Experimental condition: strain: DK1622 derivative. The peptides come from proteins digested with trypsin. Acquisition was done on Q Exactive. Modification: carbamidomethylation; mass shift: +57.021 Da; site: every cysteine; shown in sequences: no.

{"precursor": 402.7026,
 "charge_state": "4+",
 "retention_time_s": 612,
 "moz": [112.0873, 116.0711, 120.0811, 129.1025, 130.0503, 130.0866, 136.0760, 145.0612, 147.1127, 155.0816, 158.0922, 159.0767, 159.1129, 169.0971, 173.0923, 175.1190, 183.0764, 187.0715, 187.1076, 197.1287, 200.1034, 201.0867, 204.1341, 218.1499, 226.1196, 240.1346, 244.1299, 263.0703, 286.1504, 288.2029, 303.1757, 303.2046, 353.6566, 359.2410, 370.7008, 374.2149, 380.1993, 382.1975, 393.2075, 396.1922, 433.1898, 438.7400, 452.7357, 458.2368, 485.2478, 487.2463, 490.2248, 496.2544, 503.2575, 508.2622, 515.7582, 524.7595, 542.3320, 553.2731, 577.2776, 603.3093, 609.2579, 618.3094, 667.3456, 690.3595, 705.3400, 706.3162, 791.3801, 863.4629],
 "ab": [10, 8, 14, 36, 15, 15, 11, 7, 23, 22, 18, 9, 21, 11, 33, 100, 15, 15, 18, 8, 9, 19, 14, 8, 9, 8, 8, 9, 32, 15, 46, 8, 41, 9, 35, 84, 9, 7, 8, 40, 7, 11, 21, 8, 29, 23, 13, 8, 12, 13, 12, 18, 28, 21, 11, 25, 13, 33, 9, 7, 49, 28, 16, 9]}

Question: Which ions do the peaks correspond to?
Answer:
112.09	Imm-R-17
145.06	SG internal
155.08	PG internal
158.09	y1-17
159.08	GE-28 internal
173.09	EA-28 internal
175.12	y1
183.08	EA-18 internal
187.07	GE internal
187.11	a2
200.10	AQ internal
201.09	EA internal
286.15	y2-17
303.18	y2
374.21	y3
396.19	b7^2
452.74	b8^2
485.25	y4-18
487.25	b9-18^2
496.25	b9^2
503.26	y4
508.26	b4
515.76	b10-18^2
524.76	b10^2
553.27	b11^2
791.38	b7

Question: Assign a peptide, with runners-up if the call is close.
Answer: VDHRPGELSGGEAQR [confident, 99%]